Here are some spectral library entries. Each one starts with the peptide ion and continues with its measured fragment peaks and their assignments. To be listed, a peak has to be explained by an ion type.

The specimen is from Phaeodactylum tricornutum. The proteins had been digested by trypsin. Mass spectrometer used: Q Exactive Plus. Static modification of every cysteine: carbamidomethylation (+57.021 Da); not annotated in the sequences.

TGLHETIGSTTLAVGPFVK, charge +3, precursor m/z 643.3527
147.112; 38.7 = y1
159.076; 15.7 = b2
246.181; 22.1 = y2
302.150; 23.4 = int(GPF)
401.218; 15.5 = int(VGPF)
481.242; 19.0 = int(LHET)
490.303; 30.8 = y4
538.260; 22.9 = b5
540.769; 32.3 = b11-H2O^2+
547.324; 89.1 = y5
639.310; 28.1 = b6
646.390; 72.6 = y6
717.428; 100.0 = y7
734.390; 20.3 = b7-H2O
752.393; 32.5 = b7
809.410; 26.9 = b8
830.513; 27.0 = y8
878.439; 15.8 = b9-H2O
896.444; 18.9 = b9
1080.536; 27.0 = b11-H2O
Assignment confidence: 0.99

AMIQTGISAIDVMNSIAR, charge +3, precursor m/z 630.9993
175.089; 34.9 = a2
175.119; 49.8 = y1
203.084; 29.5 = b2
359.238; 12.1 = y3
446.269; 16.9 = y4
560.313; 91.4 = y5
691.353; 99.6 = y6
773.401; 8.8 = y7-NH3
790.419; 51.1 = y7
855.434; 8.6 = b9-H2O
888.424; 13.4 = y8-NH3
905.448; 100.0 = y8
1018.534; 14.0 = y9
Assignment confidence: 0.99

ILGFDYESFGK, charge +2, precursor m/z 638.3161
186.123; 5.2 = y2-H2O
199.180; 78.6 = a2
204.133; 6.0 = y2
227.174; 28.3 = b2
251.100; 2.6 = int(DY-CO)
279.096; 2.5 = int(DY)
284.195; 8.4 = b3
320.121; 3.9 = int(GFD)
351.201; 10.3 = y3
438.232; 21.8 = y4
567.276; 11.8 = y5
581.774; 2.5 = y10^2+
730.336; 17.2 = y6
845.361; 24.4 = y7
992.432; 11.8 = y8
1049.453; 100.0 = y9
1162.539; 23.4 = y10
Assignment confidence: 0.99

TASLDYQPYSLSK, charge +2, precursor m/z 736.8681
129.102; 18.1 = y1-H2O
130.086; 6.3 = y1-NH3
136.075; 29.6 = Y immonium
145.096; 71.0 = a2
147.112; 10.2 = y1
159.076; 6.2 = int(AS)
173.091; 62.3 = b2
173.127; 38.4 = int(SL-CO)
201.122; 20.3 = int(SL)
216.133; 4.6 = y2-H2O
233.127; 4.1 = int(PY-CO)
234.143; 17.2 = y2
242.112; 33.1 = b3-H2O
251.101; 10.2 = int(YS)
260.123; 29.5 = b3
261.123; 7.6 = int(PY)
279.096; 6.3 = int(DY)
292.128; 9.3 = int(YQ)
298.139; 3.8 = int(SLD-H2O)
316.149; 24.1 = int(SLD)
330.143; 6.8 = int(PYS-H2O)
347.231; 7.7 = y3
348.154; 11.8 = int(PYS)
355.196; 7.0 = b4-H2O
407.152; 5.9 = int(DYQ)
434.258; 23.7 = y4
451.220; 3.7 = int(YSLS)
470.223; 6.7 = b5-H2O
488.233; 5.7 = b5
548.269; 5.8 = int(PYSLS)
597.323; 4.8 = y5
676.364; 7.6 = y6-H2O
694.373; 100.0 = y6
804.420; 8.4 = y7-H2O
805.407; 19.5 = y7-NH3
822.432; 5.8 = y7
985.493; 21.1 = y8
1100.520; 27.2 = y9
1213.606; 7.1 = y10
1300.634; 12.9 = y11
Assignment confidence: 0.99

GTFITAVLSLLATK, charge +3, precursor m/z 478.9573
120.081; 100.0 = F immonium
129.102; 31.7 = y1-H2O
130.086; 8.3 = y1-NH3
131.081; 41.1 = a2
145.097; 12.0 = int(TA-CO)
147.113; 16.7 = y1
173.093; 12.9 = int(TA)
173.129; 16.4 = int(LS-CO)
185.129; 9.0 = int(LA)
201.123; 20.7 = int(LS)
248.161; 19.2 = y2
288.134; 15.5 = b3-H2O
319.198; 44.3 = y3
344.197; 15.1 = int(TFI-H2O)
362.207; 10.6 = int(TFI)
432.281; 45.4 = y4
545.365; 16.9 = y5
591.313; 10.8 = b6
632.397; 75.4 = y6
745.481; 13.0 = y7
Assignment confidence: 0.99